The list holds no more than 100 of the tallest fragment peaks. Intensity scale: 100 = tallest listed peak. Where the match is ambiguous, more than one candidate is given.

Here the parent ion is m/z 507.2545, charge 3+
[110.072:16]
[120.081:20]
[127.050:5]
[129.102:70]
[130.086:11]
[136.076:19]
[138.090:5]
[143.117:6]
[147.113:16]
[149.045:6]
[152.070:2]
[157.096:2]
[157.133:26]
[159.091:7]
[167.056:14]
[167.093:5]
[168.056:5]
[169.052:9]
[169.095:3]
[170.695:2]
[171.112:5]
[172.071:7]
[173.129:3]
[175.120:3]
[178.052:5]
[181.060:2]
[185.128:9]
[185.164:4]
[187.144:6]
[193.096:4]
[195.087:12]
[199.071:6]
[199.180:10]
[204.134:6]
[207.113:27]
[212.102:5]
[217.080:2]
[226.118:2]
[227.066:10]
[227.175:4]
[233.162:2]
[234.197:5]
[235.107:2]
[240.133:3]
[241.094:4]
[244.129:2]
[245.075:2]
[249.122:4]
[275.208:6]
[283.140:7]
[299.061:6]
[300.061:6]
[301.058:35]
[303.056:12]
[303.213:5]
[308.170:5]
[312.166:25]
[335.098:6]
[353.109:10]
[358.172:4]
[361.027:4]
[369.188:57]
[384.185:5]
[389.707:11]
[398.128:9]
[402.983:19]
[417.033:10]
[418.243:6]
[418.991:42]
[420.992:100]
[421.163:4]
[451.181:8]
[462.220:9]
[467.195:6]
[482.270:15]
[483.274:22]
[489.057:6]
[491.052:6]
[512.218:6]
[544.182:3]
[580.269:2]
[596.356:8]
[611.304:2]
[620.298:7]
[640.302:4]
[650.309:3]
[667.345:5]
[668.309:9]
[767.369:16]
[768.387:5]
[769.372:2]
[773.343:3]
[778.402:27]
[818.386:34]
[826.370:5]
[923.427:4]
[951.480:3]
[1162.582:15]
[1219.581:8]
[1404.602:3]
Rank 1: (+57.02)-VSNPNALFSDDRK - favoured, 70%
Neutral mass: 1518.742 Da
Ion assignments:
147.113 y1
303.213 y2
418.243 y3
620.298 y5
767.369 y6
384.185 y6²⁺
951.480 y8
1162.582 y10
157.096 b1
244.129 b2
358.172 b3
640.302 b6
130.086 y1-NH3
226.118 b2-H2O
129.102 a1
120.081 immonium F

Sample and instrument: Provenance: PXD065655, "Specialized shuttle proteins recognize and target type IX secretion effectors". The origin of the sample is Flavobacterium johnsoniae. Sample conditions: strain: CJ1827 (streptomycin-resistant derivative of ATCC 17061); material: cell lysate; medium: Casitone Yeast Extract (CYE); extract: anti-GFP co-immunoprecipitation after DSSO cross-linking. The digestion used trypsin. The spectra were recorded on Q Exactive Plus. Peaks come from MaxQuant's processed lists, in which most multiply charged fragments are given as 1+.